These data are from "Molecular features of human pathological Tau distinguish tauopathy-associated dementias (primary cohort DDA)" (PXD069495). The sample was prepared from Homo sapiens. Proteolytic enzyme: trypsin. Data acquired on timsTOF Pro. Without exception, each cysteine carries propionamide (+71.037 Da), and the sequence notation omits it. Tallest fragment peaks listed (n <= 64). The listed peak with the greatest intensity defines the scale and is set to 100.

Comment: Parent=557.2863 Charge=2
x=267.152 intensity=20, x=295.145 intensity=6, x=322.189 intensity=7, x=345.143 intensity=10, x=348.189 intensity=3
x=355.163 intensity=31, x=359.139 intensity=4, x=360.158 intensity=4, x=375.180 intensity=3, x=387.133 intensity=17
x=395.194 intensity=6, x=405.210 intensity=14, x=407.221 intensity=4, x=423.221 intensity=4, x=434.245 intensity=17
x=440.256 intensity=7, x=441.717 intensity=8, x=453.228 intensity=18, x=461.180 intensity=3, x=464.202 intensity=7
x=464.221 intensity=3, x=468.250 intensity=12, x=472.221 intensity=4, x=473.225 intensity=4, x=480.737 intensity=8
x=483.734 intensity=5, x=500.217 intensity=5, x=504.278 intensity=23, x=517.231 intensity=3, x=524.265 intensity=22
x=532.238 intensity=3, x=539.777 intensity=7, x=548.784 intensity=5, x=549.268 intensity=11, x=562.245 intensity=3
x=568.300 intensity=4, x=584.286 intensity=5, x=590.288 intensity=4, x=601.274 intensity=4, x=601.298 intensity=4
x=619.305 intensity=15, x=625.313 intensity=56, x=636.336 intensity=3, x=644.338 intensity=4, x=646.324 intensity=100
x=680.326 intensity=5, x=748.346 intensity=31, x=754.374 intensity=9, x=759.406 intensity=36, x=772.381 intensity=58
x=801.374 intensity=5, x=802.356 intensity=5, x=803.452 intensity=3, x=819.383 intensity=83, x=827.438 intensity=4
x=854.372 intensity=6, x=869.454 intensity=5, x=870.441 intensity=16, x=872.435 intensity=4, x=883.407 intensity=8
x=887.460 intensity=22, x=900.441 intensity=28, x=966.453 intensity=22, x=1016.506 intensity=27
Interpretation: PEQLPDCLK - 99%
Modifications: only the fixed ones | Mass error: +4.0 ppm | Cleavages seen: 7 of 8 | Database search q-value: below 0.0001 | Source protein: Malate dehydrogenase, mitochondrial (MDH2, P40926) | Stretches of unproven order: L8-K9
Explained peaks:
x=267.152 intensity=20 id=n/a, x=295.145 intensity=6 id=n/a, x=322.189 intensity=7 id=n/a, x=345.143 intensity=10 id=n/a, x=348.189 intensity=3 id=n/a
x=355.163 intensity=31 id=b3, x=359.139 intensity=4 id=n/a, x=360.158 intensity=4 id=n/a, x=375.180 intensity=3 id=n/a, x=387.133 intensity=17 id=internal PDC
x=395.194 intensity=6 id=n/a, x=405.210 intensity=14 id=n/a, x=407.221 intensity=4 id=n/a, x=423.221 intensity=4 id=n/a, x=434.245 intensity=17 id=y3
x=440.256 intensity=7 id=n/a, x=441.717 intensity=8 id=n/a, x=453.228 intensity=18 id=n/a, x=461.180 intensity=3 id=n/a, x=464.202 intensity=7 id=n/a
x=464.221 intensity=3 id=n/a, x=468.250 intensity=12 id=b4, x=472.221 intensity=4 id=n/a, x=473.225 intensity=4 id=n/a, x=480.737 intensity=8 id=n/a
x=483.734 intensity=5 id=n/a, x=500.217 intensity=5 id=internal LPDC, x=504.278 intensity=23 id=n/a, x=517.231 intensity=3 id=n/a, x=524.265 intensity=22 id=n/a
x=532.238 intensity=3 id=y4-NH3, x=539.777 intensity=7 id=n/a, x=548.784 intensity=5 id=n/a, x=549.268 intensity=11 id=y4, x=562.245 intensity=3 id=n/a
x=568.300 intensity=4 id=n/a, x=584.286 intensity=5 id=n/a, x=590.288 intensity=4 id=n/a, x=601.274 intensity=4 id=n/a, x=601.298 intensity=4 id=n/a
x=619.305 intensity=15 id=n/a, x=625.313 intensity=56 id=n/a, x=636.336 intensity=3 id=n/a, x=644.338 intensity=4 id=n/a, x=646.324 intensity=100 id=y5
x=680.326 intensity=5 id=b6, x=748.346 intensity=31 id=n/a, x=754.374 intensity=9 id=n/a, x=759.406 intensity=36 id=y6, x=772.381 intensity=58 id=n/a
x=801.374 intensity=5 id=n/a, x=802.356 intensity=5 id=n/a, x=803.452 intensity=3 id=n/a, x=819.383 intensity=83 id=n/a, x=827.438 intensity=4 id=n/a
x=854.372 intensity=6 id=b7, x=869.454 intensity=5 id=y7-H2O, x=870.441 intensity=16 id=y7-NH3, x=872.435 intensity=4 id=n/a, x=883.407 intensity=8 id=n/a
x=887.460 intensity=22 id=y7, x=900.441 intensity=28 id=n/a, x=966.453 intensity=22 id=n/a, x=1016.506 intensity=27 id=y8